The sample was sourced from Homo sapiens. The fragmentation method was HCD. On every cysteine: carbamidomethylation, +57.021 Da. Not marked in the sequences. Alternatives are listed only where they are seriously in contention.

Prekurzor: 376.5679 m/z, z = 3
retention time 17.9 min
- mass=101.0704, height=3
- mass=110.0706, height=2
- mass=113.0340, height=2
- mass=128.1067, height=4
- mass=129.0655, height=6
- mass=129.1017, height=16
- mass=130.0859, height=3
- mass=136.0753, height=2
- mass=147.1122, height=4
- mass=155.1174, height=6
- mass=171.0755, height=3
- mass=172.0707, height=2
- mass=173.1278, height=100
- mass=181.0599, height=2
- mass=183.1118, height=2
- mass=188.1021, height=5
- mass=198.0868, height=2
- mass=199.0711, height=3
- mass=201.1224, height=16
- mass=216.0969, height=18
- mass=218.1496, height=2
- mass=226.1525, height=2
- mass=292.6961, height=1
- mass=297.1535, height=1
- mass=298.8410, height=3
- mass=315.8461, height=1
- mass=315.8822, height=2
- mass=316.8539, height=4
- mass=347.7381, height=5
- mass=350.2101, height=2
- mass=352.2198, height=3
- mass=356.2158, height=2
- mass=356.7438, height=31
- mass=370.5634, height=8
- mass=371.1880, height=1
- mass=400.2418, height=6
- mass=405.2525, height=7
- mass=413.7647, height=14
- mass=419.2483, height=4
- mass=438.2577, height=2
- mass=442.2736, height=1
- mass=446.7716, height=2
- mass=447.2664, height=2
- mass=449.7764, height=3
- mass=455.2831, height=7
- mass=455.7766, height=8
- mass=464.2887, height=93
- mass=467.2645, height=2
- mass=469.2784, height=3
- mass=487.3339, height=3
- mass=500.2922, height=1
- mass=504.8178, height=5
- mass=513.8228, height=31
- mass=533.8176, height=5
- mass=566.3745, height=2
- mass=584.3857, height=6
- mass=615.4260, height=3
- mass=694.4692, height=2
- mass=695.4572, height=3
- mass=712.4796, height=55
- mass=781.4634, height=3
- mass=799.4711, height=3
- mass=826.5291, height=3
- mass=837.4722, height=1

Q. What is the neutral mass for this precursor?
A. 1126.682 Da, found by subtracting 1.00728 from the m/z and multiplying the difference by 3.

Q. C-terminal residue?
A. It is lysine (K).

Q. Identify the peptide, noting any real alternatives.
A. TVTNPKRIAK, probability 0.99

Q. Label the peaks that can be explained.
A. 129.1017 y1-H2O, 130.0859 y1-NH3, 147.1122 y1, 173.1278 a2, 183.1118 b2-H2O, 188.1021 internal TN-CO, 198.0868 internal TN-H2O, 201.1224 b2, 216.0969 internal TN, 218.1496 y2, 226.1525 internal PK, 356.7438 y6++, 370.5634 p-H2O+++, 405.2525 y7-NH3++, 413.7647 y7++, 446.7716 b8-H2O++, 447.2664 b8-NH3++, 455.2831 y8-H2O++, 455.7766 b8++, 464.2887 y8++, 487.3339 y4, 504.8178 y9-H2O++, 513.8228 y9++, 566.3745 internal PKRIA, 615.4260 y5, 695.4572 y6-NH3, 712.4796 y6, 826.5291 y7

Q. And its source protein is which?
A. Alpha-enolase (ENO1, P06733), residues 321 to 330.